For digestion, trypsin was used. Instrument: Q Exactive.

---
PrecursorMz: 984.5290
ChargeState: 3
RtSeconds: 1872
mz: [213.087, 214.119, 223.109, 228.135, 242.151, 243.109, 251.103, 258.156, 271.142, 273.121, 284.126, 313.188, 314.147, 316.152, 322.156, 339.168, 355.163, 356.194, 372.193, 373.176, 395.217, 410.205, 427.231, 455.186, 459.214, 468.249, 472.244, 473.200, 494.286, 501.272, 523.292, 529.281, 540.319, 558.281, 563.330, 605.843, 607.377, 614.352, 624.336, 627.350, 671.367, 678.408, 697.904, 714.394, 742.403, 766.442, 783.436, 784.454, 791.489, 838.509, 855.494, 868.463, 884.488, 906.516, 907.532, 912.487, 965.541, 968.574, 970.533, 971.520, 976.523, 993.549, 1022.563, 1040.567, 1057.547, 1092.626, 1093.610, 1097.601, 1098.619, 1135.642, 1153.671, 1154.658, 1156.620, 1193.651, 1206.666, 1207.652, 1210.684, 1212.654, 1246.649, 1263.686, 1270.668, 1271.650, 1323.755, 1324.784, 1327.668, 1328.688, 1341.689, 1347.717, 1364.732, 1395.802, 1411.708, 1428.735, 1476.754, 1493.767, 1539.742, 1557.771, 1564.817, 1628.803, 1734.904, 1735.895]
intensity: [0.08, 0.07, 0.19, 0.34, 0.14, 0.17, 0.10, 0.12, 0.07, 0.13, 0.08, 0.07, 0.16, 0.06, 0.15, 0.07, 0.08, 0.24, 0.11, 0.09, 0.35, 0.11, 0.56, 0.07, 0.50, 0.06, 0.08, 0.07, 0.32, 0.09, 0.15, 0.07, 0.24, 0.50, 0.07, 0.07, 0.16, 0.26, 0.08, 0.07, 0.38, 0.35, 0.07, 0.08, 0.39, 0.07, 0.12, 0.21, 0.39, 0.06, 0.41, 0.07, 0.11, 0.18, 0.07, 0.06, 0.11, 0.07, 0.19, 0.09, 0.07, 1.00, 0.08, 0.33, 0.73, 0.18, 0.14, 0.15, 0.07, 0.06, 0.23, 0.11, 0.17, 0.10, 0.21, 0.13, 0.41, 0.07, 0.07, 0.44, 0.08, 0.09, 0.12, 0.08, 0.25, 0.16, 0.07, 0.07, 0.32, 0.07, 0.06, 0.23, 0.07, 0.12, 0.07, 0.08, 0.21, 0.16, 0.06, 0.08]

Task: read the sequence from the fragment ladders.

A neutral mass of 2950.565 Da follows from the precursor at m/z 984.5290 with charge 3+.

Start at 19.018 (water plus a proton) and follow the y series from the C-terminus:
y2 322.156: +303.138 = a gap that may be M(+15.99) + R (this step gives no order)
y3 459.214: +137.058 = H
y4 558.281: +99.067 = V
y5 671.367: +113.086 = L/I
y6 742.403: +71.036 = A
y7 855.494: +113.091 = L/I
y8 970.533: +115.039 = D
y9 1057.547: +87.014 = S
y10 1156.620: +99.073 = V
y11 1270.668: +114.048 = N
y13 1428.735: +158.067 = a gap that may be A + S, or G + T (this step gives no order)
y14 1557.771: +129.036 = E
y15 1628.803: +71.032 = A
Going from the last y ion to the whole peptide (MH+): 1322.77 = an open gap

Reading from the N-terminal end, the b series starts at a proton (1.007):
b2 228.135: +227.128 = a gap that may be A + R, or L/I + N, or Q + V (this step gives no order)
b3 356.194: +128.059 = Q
b4 427.231: +71.037 = A
b5 540.319: +113.088 = L/I
b7 783.436: +243.117 = a gap that may be D + K, or G + W, or R + S (this step gives no order)
b8 884.488: +101.052 = T
b10 1040.567: +156.079 = a gap that may be G + V (this step gives no order)
b11 1153.671: +113.104 = L/I
b12 1210.684: +57.013 = G
b13 1323.755: +113.071 = L/I

From these steps alone: <227.128>QAL<243.117>T<156.079>LGLAE<158.067>NVSDLALVH<303.138>. Mass does not tell L from I, so L stands for either.

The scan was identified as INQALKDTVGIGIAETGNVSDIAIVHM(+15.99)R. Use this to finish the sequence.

- IN: calculated 227.127, observed 227.128
- KD: calculated 243.122, observed 243.117
- VG: calculated 156.090, observed 156.079
- TG: calculated 158.069, observed 158.067
- M(+15.99)R: calculated 303.137, observed 303.138
The whole peptide comes to 2950.555 Da, against 2950.565 measured.

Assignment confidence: 99%
Assignments:
  322.156 y2
  459.214 y3
  558.281 y4
  671.367 y5
  742.403 y6
  855.494 y7
  970.533 y8
  1057.547 y9
  529.281 y9++
  1156.620 y10
  1270.668 y11
  1327.668 y12
  1428.735 y13
  1557.771 y14
  1628.803 y15
  228.135 b2
  356.194 b3
  427.231 b4
  540.319 b5
  783.436 b7
  884.488 b8
  1040.567 b10
  1153.671 b11
  1210.684 b12
  605.843 b12++
  1323.755 b13
  697.904 b14++
  258.156 y2-CH4SO
  395.217 y3-CH4SO
  494.286 y4-CH4SO
  678.408 y6-CH4SO
  791.489 y7-CH4SO
  906.516 y8-CH4SO
  993.549 y9-CH4SO
  1206.666 y11-CH4SO
  1263.686 y12-CH4SO
  1364.732 y13-CH4SO
  1411.708 y13-NH3
  1493.767 y14-CH4SO
  1539.742 y14-H2O
  1564.817 y15-CH4SO
  339.168 b3-NH3
  410.205 b4-NH3
  523.292 b5-NH3
  965.541 b9-H2O
  1022.563 b10-H2O
  1135.642 b11-H2O
  1193.651 b12-NH3
  214.119 internal NV
  242.151 internal GIA
  243.109 internal NQ
  271.142 internal GNV
  273.121 internal TGN
  313.188 internal QAL
  314.147 internal NQA
  316.152 internal DTV